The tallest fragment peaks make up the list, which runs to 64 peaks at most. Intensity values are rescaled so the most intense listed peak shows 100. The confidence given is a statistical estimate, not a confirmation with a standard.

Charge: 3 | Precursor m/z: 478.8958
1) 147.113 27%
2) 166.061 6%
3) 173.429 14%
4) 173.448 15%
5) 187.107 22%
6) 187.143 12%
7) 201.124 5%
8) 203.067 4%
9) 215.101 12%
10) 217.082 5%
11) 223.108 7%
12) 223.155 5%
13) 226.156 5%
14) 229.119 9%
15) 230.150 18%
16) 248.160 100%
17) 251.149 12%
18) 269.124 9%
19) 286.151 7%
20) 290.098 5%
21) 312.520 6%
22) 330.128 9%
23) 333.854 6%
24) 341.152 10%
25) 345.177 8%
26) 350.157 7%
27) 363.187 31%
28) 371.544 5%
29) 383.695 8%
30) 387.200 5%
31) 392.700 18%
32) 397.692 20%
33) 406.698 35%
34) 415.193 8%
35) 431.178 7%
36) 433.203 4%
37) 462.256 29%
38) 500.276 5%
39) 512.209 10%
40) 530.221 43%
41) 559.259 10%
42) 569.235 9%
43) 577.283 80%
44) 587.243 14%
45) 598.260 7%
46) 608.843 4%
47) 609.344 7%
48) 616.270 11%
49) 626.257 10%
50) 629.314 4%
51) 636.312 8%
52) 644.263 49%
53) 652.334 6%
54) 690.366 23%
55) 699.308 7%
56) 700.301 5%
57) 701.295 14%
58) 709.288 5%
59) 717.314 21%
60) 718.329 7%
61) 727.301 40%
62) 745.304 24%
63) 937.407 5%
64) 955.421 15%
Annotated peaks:
ion	m/z
y1	147.113
y2	248.160
y3	363.187
y4	462.256
y5	577.283
y6	690.366
b2	286.151
b3	415.193
b4	530.221
b5	587.243
b6	644.263
b7	745.304
y2-H2O	230.150
y3-H2O	345.177
b2-NH3	269.124
b4-H2O	512.209
b5-H2O	569.235
b6-H2O	626.257
b7-H2O	727.301
a3	387.200
a6	616.270
a7	717.314
internal-DV-CO	187.107
internal-LD-CO	201.124
internal-DV	215.101
internal-DT	217.082
internal-LD	229.119
internal-DVD	330.128
internal-DVDT	431.178
Candidate: EREN(deam)GGTLDVDTK
Posterior probability: 99%
Not ruled out: nothing close
Modified residues: deamidation on N4 | Elemental formula: C57H95N17O26 | Monoisotopic mass: 1433.6634 Da | Intensity explained: 67% | From protein: Formate acetyltransferase (plfB, Q189V5)

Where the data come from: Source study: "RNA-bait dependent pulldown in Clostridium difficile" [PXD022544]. The sample was obtained from Clostridioides difficile 630. Experimental condition: strain: 630; material: cell lysate; extract: RNA-bait pull-down eluate (streptavidin beads). The digesting enzyme was trypsin. The fragmentation method was HCD, and the measurements were made on Orbitrap Fusion.